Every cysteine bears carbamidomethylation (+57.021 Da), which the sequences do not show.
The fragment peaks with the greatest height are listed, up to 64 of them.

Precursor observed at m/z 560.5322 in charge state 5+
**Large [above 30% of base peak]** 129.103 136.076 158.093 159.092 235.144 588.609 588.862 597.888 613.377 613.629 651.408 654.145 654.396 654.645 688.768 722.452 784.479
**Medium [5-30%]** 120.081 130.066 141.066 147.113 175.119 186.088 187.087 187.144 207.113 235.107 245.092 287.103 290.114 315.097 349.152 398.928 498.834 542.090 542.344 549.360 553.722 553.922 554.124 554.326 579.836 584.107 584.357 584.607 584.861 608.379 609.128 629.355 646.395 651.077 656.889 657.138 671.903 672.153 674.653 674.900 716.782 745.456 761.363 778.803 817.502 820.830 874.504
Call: NAYVWTLKGRTWKPTLVILRINR
ID confidence: 0.99
PTMs: none
Error: +0.5 ppm
Explained intensity: 38%
Bonds covered: 11 of 22
Species: Homo sapiens
Neutral mass: 2797.625 Da
Labelled peaks: 136.076 imm. Y | 158.093 a2 | 159.092 imm. W | 175.119 y1 | 186.088 b2 | 349.152 b3 | 398.928 y10^3+ | 498.834 y8^2+ | 549.360 y9^2+ | 597.888 y10^2+ | 608.379 y15^3+ | 651.077 y16^3+ | 651.408 y16^3+ 13C | 688.768 y17^3+ | 722.452 y18^3+ | 784.479 y19^3+ | 817.502 y20^3+

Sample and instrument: This one is from Homo sapiens. Protein digestion was performed with trypsin. Fragmentation was carried out by HCD.